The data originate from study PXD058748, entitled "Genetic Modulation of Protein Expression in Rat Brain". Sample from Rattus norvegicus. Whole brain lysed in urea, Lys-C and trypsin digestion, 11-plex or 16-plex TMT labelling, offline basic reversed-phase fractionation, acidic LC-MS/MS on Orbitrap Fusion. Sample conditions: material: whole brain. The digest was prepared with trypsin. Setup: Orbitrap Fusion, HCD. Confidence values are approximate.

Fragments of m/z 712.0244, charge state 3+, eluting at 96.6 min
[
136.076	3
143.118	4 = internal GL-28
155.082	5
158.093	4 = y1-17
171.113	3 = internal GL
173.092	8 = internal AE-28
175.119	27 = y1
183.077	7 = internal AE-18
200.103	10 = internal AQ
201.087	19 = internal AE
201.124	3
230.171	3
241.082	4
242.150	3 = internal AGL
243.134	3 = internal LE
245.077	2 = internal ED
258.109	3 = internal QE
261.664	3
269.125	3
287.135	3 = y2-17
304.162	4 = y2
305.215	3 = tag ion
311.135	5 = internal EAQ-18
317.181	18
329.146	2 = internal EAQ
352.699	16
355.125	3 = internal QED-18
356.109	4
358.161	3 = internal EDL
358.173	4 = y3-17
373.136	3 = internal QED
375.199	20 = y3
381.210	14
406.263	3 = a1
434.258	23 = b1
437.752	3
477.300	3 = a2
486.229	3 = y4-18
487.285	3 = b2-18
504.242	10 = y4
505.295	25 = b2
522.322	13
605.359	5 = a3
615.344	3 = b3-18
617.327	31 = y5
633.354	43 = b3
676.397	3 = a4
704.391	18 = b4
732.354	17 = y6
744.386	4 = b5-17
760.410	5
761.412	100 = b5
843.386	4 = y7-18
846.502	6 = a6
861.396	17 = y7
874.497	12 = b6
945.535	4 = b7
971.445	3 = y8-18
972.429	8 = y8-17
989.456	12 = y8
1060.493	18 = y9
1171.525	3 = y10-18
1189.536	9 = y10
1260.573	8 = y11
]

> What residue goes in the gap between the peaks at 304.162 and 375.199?
Peak-to-peak difference 71.037; matches alanine (A), residue mass 71.037.

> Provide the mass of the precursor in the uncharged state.
2133.051 Da, which is the difference m/z − 1.00728 multiplied by 3.

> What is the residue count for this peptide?
A total of 17 residues.

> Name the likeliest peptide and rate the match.
[TMTpro]-EAQAGLAEAQEDLEAER
Probability: 0.99

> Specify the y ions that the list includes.
y1, y2, y3, y4, y5, y6, y7, y8, y9, y10 and y11.

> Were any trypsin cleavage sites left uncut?
No missed cleavages.

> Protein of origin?
Myosin heavy chain 14 (Myh14, A0A8I6A9A3), residues 1177 to 1193.